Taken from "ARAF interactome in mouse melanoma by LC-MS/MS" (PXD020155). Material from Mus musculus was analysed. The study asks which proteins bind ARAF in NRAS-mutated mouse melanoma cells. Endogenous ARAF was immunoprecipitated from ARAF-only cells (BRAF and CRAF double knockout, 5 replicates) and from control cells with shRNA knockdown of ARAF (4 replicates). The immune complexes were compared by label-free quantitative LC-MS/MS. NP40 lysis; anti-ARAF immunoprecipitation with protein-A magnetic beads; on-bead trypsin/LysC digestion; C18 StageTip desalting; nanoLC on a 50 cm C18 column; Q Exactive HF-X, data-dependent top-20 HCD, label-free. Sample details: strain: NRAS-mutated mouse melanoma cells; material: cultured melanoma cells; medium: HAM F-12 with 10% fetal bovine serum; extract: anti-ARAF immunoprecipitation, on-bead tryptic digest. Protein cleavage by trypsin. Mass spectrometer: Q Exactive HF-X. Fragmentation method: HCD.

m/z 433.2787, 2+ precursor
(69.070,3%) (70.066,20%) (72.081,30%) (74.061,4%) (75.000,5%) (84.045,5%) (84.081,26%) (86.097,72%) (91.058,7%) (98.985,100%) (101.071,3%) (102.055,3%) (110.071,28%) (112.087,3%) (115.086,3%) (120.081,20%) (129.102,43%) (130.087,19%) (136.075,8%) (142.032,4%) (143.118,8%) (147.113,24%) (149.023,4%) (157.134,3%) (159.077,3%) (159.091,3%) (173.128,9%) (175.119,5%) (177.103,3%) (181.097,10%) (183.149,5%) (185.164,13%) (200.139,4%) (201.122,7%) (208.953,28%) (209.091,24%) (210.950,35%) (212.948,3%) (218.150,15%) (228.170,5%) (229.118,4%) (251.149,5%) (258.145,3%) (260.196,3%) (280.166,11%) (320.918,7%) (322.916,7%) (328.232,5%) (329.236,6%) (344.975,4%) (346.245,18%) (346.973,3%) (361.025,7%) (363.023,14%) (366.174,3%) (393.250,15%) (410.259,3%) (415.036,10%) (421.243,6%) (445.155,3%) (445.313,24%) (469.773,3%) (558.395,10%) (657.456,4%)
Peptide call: (-17.03)-QPVIVKAK - confident, 99%
Modified residues: cyclisation to pyroglutamate on the N-terminus | Chemical formula: C41H72N10O10 | Calculated mass: 864.5433 Da | Error: -0.5 ppm | Intensity explained: 50% | Cleavages seen: 6 of 7 | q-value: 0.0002 | Protein match: Large ribosomal subunit protein uL15 (Rpl27a, P14115) | Location: 120-127 | Precursor neutral mass: 864.543 Da | Residues the ladder does not order: Q1-P2
Ions assigned:
(69.070,3%)[unassigned] (70.066,20%)[Imm-P] (72.081,30%)[Imm-V] (74.061,4%)[unassigned] (75.000,5%)[unassigned] (84.045,5%)[a1] (84.081,26%)[Imm-K-NH3] (86.097,72%)[Imm-L/I] (91.058,7%)[unassigned] (98.985,100%)[unassigned] (101.071,3%)[Imm-Q] (102.055,3%)[unassigned] (110.071,28%)[unassigned] (112.087,3%)[unassigned] (115.086,3%)[unassigned] (120.081,20%)[unassigned] (129.102,43%)[y1-H2O] (130.087,19%)[y1-NH3] (136.075,8%)[unassigned] (142.032,4%)[unassigned] (143.118,8%)[unassigned] (147.113,24%)[y1] (149.023,4%)[unassigned] (157.134,3%)[unassigned] (159.077,3%)[unassigned] (159.091,3%)[unassigned] (173.128,9%)[unassigned] (175.119,5%)[unassigned] (177.103,3%)[unassigned] (181.097,10%)[a2] (183.149,5%)[unassigned] (185.164,13%)[unassigned] (200.139,4%)[y2-H2O] (201.122,7%)[y2-NH3] (208.953,28%)[unassigned] (209.091,24%)[b2] (210.950,35%)[unassigned] (212.948,3%)[unassigned] (218.150,15%)[y2] (228.170,5%)[unassigned] (229.118,4%)[unassigned] (251.149,5%)[unassigned] (258.145,3%)[unassigned] (260.196,3%)[unassigned] (280.166,11%)[a3] (320.918,7%)[unassigned] (322.916,7%)[unassigned] (328.232,5%)[y3-H2O] (329.236,6%)[y6++] (344.975,4%)[unassigned] (346.245,18%)[y3] (346.973,3%)[unassigned] (361.025,7%)[unassigned] (363.023,14%)[unassigned] (366.174,3%)[unassigned] (393.250,15%)[a4] (410.259,3%)[unassigned] (415.036,10%)[unassigned] (421.243,6%)[b4] (445.155,3%)[unassigned] (445.313,24%)[y4] (469.773,3%)[unassigned] (558.395,10%)[y5] (657.456,4%)[y6]